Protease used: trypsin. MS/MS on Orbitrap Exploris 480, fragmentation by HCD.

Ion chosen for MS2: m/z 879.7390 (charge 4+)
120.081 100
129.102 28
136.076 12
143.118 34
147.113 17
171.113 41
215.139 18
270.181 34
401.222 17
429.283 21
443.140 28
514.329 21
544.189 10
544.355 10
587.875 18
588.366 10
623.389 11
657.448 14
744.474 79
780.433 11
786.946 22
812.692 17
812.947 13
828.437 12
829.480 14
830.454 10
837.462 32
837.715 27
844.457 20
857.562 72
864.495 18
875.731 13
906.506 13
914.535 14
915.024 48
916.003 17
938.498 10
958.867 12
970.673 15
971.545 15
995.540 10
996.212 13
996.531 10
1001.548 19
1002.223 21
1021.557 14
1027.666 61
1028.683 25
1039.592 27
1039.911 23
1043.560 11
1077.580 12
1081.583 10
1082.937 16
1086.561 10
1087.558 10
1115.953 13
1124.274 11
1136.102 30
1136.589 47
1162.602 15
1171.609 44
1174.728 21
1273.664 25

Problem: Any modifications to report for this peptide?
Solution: No, none.

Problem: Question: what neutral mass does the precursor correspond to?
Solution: Mass (neutral) 3514.927 Da, computed as (m/z − 1.00728) × 4.

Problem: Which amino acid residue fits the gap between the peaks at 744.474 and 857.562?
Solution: The spacing of 113.088 matches leucine or isoleucine (L/I), whose residue mass is 113.084.

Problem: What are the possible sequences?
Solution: AVVMLQKEFIDRILATPDDDAFGLLSLRIQK
Estimated probability: 0.99
Also possible: n/a

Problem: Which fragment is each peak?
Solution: 120.081 = imm(F) | 129.102 = y1-H2O | 143.118 = a2 | 147.113 = y1 | 171.113 = b2 | 270.181 = b3 | 401.222 = b4 | 429.283 = y7^2 | 443.140 = internal-PDDD | 514.329 = y9^2 | 544.355 = y4 | 587.875 = y10^2 | 623.389 = y11^2 | 657.448 = y5 | 744.474 = y6 | 844.457 = y15^2 | 857.562 = y7 | 864.495 = b15^2 | 906.506 = b16-NH3^2 | 915.024 = b16^2 | 958.867 = y25^3 | 1001.548 = y26^3 | 1027.666 = y9 | 1082.937 = y28^3 | 1115.953 = y29^3 | 1136.102 = b20^2 | 1162.602 = b21-H2O^2 | 1171.609 = b21^2 | 1174.728 = y10 | 1273.664 = b23^2

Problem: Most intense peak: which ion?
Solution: The ion at m/z 120.081 is imm(F), corresponding to the immonium ion of phenylalanine.

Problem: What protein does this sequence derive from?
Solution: Ribosomal RNA small subunit methyltransferase A (rsmA, B2UR67), residues 140 to 170.

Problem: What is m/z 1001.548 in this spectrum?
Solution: m/z 1001.548 is identified as y26^3, representing the last 26 residues (QKEFIDRILATPDDDAFGLLSLRIQK), charge 3+.

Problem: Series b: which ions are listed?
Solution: b2, b3, b4, b15, b16, b20, b21 and b23.